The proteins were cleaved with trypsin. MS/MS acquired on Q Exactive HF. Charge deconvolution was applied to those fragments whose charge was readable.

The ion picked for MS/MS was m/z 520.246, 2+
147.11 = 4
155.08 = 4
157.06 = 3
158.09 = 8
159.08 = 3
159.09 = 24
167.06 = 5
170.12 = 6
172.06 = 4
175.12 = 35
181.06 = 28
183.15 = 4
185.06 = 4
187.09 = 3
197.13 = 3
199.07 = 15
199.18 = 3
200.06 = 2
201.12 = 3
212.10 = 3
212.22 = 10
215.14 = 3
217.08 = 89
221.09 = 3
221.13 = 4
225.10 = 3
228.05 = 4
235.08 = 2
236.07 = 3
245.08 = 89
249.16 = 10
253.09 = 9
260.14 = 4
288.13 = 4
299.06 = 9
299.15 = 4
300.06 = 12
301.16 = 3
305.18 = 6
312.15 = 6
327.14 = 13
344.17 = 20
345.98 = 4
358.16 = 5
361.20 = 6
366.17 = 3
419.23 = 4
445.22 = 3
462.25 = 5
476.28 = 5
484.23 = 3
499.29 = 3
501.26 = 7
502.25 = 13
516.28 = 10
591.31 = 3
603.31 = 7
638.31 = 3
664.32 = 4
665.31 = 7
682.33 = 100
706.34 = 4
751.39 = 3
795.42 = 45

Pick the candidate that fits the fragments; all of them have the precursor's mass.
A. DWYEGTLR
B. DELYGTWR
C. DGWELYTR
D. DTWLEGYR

Option: B; peptide: DELYGTWR. Matched b and y ions by option: 1 for A, 8 for B, 1 for C and 2 for D.

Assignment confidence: very high
Peak annotations: 158.09: y1-NH3, 159.08: int(GT), 159.09: immonium W, 175.12: y1, 217.08: a2, 221.09: int(YG), 245.08: b2, 260.14: y4++, 288.13: int(TW), 344.17: y2-NH3, 358.16: b3, 361.20: y2, 445.22: y3-NH3, 462.25: y3, 501.26: y4-H2O, 664.32: y5-H2O, 665.31: y5-NH3, 682.33: y5, 795.42: y6